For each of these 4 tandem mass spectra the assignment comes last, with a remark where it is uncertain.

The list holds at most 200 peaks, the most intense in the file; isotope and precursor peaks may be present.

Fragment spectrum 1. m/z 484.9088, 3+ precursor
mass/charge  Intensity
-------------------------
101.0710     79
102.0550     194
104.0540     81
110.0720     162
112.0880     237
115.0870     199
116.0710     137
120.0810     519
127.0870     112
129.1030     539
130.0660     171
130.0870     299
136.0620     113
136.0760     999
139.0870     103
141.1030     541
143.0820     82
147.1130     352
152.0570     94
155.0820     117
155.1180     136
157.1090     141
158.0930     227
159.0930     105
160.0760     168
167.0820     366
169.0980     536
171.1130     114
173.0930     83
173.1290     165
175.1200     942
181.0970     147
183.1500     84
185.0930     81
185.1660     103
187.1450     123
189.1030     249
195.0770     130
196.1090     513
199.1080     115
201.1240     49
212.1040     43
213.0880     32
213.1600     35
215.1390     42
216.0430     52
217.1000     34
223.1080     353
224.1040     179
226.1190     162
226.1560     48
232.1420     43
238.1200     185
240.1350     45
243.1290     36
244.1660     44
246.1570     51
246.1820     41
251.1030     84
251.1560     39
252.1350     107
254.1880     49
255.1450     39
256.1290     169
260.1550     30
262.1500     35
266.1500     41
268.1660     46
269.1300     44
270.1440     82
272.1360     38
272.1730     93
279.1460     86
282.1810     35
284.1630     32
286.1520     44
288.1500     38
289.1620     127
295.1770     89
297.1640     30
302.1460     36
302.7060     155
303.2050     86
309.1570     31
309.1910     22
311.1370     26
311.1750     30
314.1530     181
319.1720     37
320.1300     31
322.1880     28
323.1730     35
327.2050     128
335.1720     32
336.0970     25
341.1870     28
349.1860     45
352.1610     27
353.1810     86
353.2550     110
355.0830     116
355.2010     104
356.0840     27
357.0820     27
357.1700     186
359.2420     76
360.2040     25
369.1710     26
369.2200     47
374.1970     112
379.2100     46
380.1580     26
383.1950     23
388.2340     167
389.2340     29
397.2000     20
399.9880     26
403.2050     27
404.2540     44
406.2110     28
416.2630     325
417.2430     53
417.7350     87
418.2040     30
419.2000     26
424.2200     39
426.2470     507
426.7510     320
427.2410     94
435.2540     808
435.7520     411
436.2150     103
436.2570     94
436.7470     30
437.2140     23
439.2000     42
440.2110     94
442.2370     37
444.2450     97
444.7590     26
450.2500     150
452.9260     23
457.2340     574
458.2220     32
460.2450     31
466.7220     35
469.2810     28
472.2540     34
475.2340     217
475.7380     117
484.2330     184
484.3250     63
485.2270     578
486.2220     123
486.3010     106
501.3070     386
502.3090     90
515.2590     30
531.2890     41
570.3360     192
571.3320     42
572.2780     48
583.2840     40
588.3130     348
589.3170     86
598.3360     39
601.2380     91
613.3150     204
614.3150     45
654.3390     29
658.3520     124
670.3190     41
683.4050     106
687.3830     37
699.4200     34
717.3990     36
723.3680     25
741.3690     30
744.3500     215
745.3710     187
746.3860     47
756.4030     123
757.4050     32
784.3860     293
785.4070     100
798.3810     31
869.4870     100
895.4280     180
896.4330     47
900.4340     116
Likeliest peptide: PATTAETLS(ph)LVNR
Est. probability: 80%
Close rivals: PATTAET(ph)LSLVNR - 15%
Protein: 26S proteasome regulatory subunit rpn-8 (rpn-8, Q8WZY4)
Peaks accounted for, taking the likeliest candidate:
  102.0550 Imm-E
  112.0880 Imm-R-NH3
  141.1030 a2
  157.1090 y1-H2O
  158.0930 y1-NH3
  169.0980 b2
  175.1200 y1
  252.1350 b3-H2O
  270.1440 b3
  272.1360 y2-NH3
  289.1620 y2
  353.1810 b4-H2O
  388.2340 y3
  389.2340 y3 iso1
  424.2200 b5-H2O
  442.2370 b5
  501.3070 y4
  502.3090 y4 iso1
  570.3360 y5-H3PO4
  583.2840 y10-H2O(2+)
  785.4070 b8

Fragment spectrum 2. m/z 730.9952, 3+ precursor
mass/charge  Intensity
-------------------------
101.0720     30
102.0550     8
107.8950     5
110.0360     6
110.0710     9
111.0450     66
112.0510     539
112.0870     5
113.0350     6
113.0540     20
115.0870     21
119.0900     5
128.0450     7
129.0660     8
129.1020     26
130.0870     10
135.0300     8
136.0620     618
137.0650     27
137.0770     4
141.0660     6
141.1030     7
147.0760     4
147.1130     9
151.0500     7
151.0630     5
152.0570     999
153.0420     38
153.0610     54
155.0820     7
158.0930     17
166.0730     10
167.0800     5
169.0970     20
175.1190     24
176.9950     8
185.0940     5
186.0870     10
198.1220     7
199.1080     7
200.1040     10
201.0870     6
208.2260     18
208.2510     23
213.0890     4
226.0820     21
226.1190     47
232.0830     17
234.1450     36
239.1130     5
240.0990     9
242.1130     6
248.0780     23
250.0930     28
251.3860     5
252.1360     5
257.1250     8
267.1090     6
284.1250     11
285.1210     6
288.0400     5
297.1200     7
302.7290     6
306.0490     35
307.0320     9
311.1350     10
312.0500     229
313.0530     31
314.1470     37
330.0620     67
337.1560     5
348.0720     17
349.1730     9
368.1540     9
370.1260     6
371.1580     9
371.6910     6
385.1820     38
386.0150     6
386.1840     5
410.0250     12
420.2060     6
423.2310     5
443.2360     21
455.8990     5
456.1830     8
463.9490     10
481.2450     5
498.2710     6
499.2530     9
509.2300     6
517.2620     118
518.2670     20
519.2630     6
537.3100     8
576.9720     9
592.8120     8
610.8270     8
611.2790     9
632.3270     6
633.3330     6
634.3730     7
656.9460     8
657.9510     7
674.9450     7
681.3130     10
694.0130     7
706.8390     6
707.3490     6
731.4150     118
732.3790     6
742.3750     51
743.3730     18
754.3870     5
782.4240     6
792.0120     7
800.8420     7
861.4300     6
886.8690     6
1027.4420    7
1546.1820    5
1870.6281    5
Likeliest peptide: NAQAIQQAAGNSS(ph)QPQPADSK
Est. probability: 60%
Close rivals: NAQAIQQAAGNS(ph)SQPQPADSK - 30%
Protein: non-specific serine/threonine protein kinase (ck-1a, V5IQ40)
Peaks accounted for, taking the likeliest candidate:
  101.0720 Imm-Q
  129.1020 y1-H2O
  130.0870 y1-NH3
  147.1130 y1
  158.0930 a2
  186.0870 b2
  234.1450 y2
  297.1200 b3-NH3
  314.1470 b3
  349.1730 y3
  368.1540 b4-NH3
  371.6910 y7(2+)
  385.1820 b4
  386.1840 b4 iso1
  420.2060 y4
  481.2450 b5-NH3
  498.2710 b5
  499.2530 y5-H2O
  517.2620 y5
  518.2670 y5 iso1
  742.3750 y7
  743.3730 y7 iso1
  754.3870 b7

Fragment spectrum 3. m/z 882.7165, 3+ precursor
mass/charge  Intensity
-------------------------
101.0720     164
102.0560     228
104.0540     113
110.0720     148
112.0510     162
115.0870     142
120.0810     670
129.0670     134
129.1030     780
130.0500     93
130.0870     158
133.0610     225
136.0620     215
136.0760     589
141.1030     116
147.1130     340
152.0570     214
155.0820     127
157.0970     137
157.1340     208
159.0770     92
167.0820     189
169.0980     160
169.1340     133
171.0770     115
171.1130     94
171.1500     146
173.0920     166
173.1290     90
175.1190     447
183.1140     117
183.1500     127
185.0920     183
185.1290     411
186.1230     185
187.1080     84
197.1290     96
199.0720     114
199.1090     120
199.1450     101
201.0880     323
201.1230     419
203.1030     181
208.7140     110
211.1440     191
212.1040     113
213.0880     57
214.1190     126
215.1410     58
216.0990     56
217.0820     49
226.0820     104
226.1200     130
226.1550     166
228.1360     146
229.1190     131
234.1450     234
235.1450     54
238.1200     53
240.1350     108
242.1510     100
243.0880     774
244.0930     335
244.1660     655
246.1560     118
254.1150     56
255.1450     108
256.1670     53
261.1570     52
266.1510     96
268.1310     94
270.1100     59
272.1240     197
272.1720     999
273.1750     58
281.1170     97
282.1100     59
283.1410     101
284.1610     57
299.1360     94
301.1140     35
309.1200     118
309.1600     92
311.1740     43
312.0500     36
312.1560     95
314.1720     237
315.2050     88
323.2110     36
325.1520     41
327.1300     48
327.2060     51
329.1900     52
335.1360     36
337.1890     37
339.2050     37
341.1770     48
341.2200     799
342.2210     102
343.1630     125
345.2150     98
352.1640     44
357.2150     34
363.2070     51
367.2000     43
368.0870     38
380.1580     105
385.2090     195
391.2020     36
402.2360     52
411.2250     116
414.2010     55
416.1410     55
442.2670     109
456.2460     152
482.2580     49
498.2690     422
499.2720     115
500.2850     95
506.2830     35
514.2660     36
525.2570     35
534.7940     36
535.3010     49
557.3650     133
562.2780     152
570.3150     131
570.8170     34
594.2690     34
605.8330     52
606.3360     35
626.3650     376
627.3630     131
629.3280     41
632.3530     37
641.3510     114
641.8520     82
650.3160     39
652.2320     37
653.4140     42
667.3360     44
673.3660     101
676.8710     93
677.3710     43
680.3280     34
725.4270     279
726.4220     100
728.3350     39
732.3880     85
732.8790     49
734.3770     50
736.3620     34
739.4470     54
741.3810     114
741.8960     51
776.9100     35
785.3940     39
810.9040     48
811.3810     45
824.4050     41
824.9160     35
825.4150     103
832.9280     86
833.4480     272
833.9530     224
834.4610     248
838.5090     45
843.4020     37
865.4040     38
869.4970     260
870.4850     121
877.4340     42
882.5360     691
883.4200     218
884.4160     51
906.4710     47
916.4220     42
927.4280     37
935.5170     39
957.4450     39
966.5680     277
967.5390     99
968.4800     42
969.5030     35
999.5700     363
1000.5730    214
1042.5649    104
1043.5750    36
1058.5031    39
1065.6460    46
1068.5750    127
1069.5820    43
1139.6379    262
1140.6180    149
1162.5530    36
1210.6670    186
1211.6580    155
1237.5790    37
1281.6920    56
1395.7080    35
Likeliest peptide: AES(ph)PSDRS(ph)PDSEYVGALPSVTPPK
Est. probability: 45%
Close rivals: AESPS(ph)DRS(ph)PDSEYVGALPSVTPPK - 10%; AES(ph)PSDRSPDS(ph)EYVGALPSVTPPK - 10%; AESPSDRS(ph)PDS(ph)EYVGALPSVTPPK - 5%
Peaks accounted for, taking the likeliest candidate:
  102.0560 Imm-E
  129.1030 y1-H2O
  130.0870 y1-NH3
  136.0760 Imm-Y
  147.1130 y1
  171.1130 y3(2+)
  173.0920 a2
  201.0880 b2
  226.1550 y2-H2O
  244.1660 y2
  270.1100 b3-H3PO4
  323.2110 y3-H2O
  341.2200 y3
  342.2210 y3 iso1
  368.0870 b3
  442.2670 y4
  725.4270 y7
  838.5090 y8
  966.5680 y10
  1065.6460 y11

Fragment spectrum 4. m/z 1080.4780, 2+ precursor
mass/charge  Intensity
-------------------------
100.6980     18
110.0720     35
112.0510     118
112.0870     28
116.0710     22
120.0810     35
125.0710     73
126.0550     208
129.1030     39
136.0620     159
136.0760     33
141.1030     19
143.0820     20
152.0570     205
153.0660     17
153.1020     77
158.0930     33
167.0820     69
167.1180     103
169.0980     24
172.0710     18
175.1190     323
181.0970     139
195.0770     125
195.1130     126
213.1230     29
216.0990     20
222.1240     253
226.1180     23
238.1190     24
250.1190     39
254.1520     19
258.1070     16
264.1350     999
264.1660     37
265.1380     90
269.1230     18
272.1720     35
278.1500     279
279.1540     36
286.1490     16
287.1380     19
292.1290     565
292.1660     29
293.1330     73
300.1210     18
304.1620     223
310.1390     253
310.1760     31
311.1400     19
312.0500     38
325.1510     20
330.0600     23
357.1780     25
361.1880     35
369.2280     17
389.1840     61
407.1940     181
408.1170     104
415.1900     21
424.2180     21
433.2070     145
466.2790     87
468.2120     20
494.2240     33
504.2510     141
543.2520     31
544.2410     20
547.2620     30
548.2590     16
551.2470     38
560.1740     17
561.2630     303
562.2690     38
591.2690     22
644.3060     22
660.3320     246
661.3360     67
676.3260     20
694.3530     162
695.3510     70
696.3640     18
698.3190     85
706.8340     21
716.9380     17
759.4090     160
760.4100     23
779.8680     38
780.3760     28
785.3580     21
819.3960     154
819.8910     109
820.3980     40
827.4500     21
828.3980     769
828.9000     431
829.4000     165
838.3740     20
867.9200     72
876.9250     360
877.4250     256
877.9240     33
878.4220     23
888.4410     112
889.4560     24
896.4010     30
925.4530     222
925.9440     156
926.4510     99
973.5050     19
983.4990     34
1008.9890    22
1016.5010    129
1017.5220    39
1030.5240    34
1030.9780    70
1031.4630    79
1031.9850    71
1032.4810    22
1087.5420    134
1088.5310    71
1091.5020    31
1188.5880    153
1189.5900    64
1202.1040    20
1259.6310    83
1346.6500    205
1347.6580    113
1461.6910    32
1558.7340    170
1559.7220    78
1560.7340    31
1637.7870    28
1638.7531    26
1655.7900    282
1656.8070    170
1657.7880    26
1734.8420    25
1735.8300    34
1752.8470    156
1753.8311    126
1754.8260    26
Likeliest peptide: (ac)-ST(ph)PPPPDSATAQEVVQEER
Est. probability: 90%
Close rivals: (ac)-S(ph)TPPPPDSATAQEVVQEER - 10%
Share of listed intensity explained: 55% | Protein: WW domain-containing protein (NCU00060, U9W355) | Residues whose order the peaks leave open: S1-T2
Peaks accounted for, taking the likeliest candidate:
  112.0870 Imm-R-NH3
  158.0930 y1-NH3
  167.1180 internal PP-CO
  175.1190 y1
  195.1130 internal PP
  258.1070 internal QE
  286.1490 y2-H2O
  287.1380 y2-NH3
  292.1660 internal PPP
  300.1210 internal PDS
  304.1620 y2
  310.1390 b3-H3PO4
  311.1400 b3-H3PO4 iso1
  357.1780 internal QEV
  407.1940 b4-H3PO4
  408.1170 b3
  415.1900 y3-H2O
  433.2070 y3
  468.2120 internal PPDSA
  494.2240 internal PPPDS
  504.2510 b5-H3PO4
  543.2520 y4-H2O
  544.2410 y4-NH3
  561.2630 y4
  562.2690 y4 iso1
  660.3320 y5
  661.3360 y5 iso1
  759.4090 y6
  760.4100 y6 iso1
  779.8680 y14(2+)
  780.3760 y14(2+) iso1
  819.3960 y15-H2O(2+)
  819.8910 y15-H2O(2+) iso1
  820.3980 y15-H2O(2+) iso2
  828.3980 y15(2+)
  828.9000 y15(2+) iso1
  829.4000 y15(2+) iso2
  867.9200 y16-H2O(2+)
  876.9250 y16(2+)
  877.4250 y16(2+) iso1
  877.9240 y16(2+) iso2
  878.4220 y16(2+) iso3
  888.4410 y7
  925.4530 y17(2+)
  1016.5010 y8
  1087.5420 y9
  1188.5880 y10
  1189.5900 y10 iso1
  1259.6310 y11
  1346.6500 y12
  1347.6580 y12 iso1
  1461.6910 y13
  1558.7340 y14
  1637.7870 y15-H2O
  1638.7531 y15-NH3
  1655.7900 y15
  1656.8070 y15 iso1
  1734.8420 y16-H2O
  1735.8300 y16-NH3
  1752.8470 y16

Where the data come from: The sample was obtained from Neurospora crassa. Protein cleavage by trypsin. Instrument for these spectra: Q Exactive.